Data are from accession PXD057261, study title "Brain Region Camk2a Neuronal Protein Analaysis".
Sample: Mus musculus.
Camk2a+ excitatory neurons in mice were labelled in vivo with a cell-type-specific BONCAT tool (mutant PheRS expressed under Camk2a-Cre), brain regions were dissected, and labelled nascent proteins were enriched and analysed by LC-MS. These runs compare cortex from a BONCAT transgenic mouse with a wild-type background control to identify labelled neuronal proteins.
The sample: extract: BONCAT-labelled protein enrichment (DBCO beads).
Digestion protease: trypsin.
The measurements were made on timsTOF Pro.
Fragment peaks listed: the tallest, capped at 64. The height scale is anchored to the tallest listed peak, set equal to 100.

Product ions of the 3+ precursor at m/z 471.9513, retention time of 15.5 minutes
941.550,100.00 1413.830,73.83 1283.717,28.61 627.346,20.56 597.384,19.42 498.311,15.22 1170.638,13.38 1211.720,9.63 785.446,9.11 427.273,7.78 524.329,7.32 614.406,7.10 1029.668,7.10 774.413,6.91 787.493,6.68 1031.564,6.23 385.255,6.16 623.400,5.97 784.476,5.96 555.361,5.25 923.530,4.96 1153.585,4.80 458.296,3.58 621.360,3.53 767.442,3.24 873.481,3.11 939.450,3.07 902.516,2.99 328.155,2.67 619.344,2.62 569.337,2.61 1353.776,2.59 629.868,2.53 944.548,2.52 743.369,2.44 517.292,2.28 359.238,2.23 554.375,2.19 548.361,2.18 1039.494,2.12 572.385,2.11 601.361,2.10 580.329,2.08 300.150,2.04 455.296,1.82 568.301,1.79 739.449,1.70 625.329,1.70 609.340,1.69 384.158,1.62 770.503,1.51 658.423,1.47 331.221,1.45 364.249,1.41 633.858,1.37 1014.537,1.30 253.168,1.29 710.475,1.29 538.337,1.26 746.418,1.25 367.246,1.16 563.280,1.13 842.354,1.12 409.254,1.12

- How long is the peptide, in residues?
  11 residues long.

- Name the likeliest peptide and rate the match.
  1. LLREDFVRPLR - very high

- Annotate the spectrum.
  y3+ (385.255) | y6+ (787.493) | y7+ (902.516) | y8+ (1031.564) | b5+ (627.346) | b6+ (774.413) | b7+ (873.481) | y3-H2O+ (367.246) | y4-NH3+ (524.329) | y5-NH3+ (623.400) | y8-NH3+ (1014.537) | y9-NH3+ (1170.638) | y10-NH3+ (1283.717) | b5-H2O+ (609.340) | a6+ (746.418) | precursor+ (1413.830)

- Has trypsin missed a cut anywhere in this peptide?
  The chain stayed uncut after R3, which makes 1.

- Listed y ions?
  y3, y6, y7 and y8.

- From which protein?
  NFX1-type zinc finger-containing protein 1 (Znfx1, Q8R151), residues 368 to 378.